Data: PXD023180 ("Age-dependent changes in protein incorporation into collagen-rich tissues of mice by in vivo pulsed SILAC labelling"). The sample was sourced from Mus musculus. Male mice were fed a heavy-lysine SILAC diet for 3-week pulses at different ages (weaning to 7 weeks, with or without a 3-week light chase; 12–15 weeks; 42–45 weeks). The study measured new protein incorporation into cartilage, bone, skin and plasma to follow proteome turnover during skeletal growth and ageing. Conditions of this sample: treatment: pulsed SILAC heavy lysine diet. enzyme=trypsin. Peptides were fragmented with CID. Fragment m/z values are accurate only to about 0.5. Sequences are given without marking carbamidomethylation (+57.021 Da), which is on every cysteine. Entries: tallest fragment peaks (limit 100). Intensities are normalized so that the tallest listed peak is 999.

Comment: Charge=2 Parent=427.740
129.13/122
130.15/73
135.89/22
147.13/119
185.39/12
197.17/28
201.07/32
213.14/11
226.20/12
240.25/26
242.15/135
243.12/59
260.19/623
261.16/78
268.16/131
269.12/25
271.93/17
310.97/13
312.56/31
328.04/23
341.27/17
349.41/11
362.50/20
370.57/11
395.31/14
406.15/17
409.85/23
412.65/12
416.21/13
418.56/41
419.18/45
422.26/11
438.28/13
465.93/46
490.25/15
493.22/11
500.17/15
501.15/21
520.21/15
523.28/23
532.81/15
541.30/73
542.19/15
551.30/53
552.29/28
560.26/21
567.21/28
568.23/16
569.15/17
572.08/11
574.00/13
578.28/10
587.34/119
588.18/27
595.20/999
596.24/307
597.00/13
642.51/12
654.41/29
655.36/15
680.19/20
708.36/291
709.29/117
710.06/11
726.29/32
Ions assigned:
147.13	y1
260.19	y2
587.34	y5
268.16	b2
595.20	b5
708.36	b6
129.13	y1-H2O
242.15	y2-H2O
240.25	a2
588.18	y5 13C
596.24	b5 13C
709.29	b6 13C
Candidate peptides:
* [Gln->pyro-Glu]-QRPTEIK, 95%
PTMs: cyclisation to pyroglutamate on the N-terminus; Formula: C37H63N11O12; Neutral mass: 853.465 Da